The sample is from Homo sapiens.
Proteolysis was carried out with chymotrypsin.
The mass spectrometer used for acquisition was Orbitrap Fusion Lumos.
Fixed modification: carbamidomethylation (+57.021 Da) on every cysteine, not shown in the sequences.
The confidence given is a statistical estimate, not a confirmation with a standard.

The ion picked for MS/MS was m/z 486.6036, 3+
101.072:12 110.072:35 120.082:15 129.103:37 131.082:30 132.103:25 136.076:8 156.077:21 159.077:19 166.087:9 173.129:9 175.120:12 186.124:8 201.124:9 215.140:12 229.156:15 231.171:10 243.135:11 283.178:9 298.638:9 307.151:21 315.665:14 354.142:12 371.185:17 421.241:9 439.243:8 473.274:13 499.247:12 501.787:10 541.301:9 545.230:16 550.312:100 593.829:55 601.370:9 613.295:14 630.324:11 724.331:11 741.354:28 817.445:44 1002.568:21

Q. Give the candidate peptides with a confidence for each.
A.
* SALSPGKSEDVVLR (confidence 99%)

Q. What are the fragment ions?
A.
m/z 131.082: a2
m/z 159.077: b2
m/z 173.129: internal-LS-CO
m/z 175.120: y1
m/z 186.124: internal-GK
m/z 201.124: internal-LS
m/z 283.178: internal-PGK
m/z 473.274: y8++
m/z 501.787: y9++
m/z 541.301: y10-H2O++
m/z 550.312: y10++
m/z 593.829: y11++
m/z 601.370: y5
m/z 817.445: y7
m/z 1002.568: y9